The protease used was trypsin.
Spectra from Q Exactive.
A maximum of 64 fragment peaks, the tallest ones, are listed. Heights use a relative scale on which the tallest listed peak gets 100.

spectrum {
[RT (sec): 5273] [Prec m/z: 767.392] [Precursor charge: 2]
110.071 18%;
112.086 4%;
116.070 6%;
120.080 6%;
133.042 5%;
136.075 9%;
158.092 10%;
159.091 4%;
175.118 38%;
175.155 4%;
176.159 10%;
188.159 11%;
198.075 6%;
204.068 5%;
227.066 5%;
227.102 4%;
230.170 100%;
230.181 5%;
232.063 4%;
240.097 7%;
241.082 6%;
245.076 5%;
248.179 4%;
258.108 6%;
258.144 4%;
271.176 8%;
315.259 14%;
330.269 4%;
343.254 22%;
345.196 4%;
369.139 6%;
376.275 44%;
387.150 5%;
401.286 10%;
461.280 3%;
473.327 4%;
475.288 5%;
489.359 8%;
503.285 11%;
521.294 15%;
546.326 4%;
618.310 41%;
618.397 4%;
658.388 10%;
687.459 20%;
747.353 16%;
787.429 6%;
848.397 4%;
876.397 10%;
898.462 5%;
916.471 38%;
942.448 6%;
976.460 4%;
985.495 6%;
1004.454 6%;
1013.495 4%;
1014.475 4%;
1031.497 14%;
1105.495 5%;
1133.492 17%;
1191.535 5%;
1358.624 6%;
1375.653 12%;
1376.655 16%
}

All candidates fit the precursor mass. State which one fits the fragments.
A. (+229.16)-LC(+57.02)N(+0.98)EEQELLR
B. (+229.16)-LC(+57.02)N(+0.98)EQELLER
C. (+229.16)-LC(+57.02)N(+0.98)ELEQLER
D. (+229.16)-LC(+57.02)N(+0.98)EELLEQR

A. Series b and y, matched ions: 14 for A, 10 for B, 9 for C and 11 for D.

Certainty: confident
Peaks accounted for: 230.17 -> intact tag, 618.31 -> b3, 916.47 -> y7, 175.12 -> y1, 343.25 -> b1, 1133.49 -> b7, 747.35 -> b4, 315.26 -> a1, 1031.50 -> y8, 503.29 -> b2, 876.40 -> b5, 658.39 -> y5, 401.29 -> y3, 158.09 -> y1-NH3, 271.18 -> y2-NH3, 240.10 -> internal EQ-H2O, 787.43 -> y6, 369.14 -> internal EEQ-H2O, 1004.45 -> b6, 258.11 -> internal EQ, 387.15 -> internal EEQ, 1191.54 -> y9, 245.08 -> internal N(+0.98)E, 898.46 -> y7-H2O, 227.07 -> internal N(+0.98)E-H2O, 133.04 -> C(cam) immonium, 475.29 -> a2, 1105.50 -> a7, 848.40 -> a5, 112.09 -> R-NH3 immonium, 1013.50 -> y8-H2O, 976.46 -> a6, 1014.48 -> y8-NH3